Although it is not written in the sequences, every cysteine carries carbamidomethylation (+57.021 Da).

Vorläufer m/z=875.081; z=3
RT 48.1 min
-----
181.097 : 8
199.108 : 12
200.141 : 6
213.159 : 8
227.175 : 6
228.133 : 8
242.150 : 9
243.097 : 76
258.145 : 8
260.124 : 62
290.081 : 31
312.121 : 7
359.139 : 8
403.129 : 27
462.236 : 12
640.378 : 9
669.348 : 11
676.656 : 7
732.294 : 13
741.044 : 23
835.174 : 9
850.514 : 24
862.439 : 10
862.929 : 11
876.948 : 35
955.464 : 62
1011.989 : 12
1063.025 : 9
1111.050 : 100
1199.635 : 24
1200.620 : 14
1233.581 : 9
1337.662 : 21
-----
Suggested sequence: [Acetyl]-AECPTLGEAVTDHPDRLWAWEK 0.90
Intensity explained: 63%
Bond coverage: 8 of 21
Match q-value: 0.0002
Precursor neutral mass: 2622.221 Da
Matched peaks: 181.097 PT-18 internal, 199.108 PT internal, 243.097 b2, 258.145 y2-18, 290.081 EC internal, 359.139 CPT internal, 403.129 b3, 462.236 y3, 669.348 y10^2, 741.044 y19^3, 862.439 y14^2, 955.464 y16^2, 1011.989 y17^2, 1111.050 y19^2, 1200.620 y9, 1337.662 y10

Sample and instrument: The biological source of the sample is Homo sapiens. The digesting enzyme was trypsin. Fragmentation: HCD; instrument: Q Exactive Plus.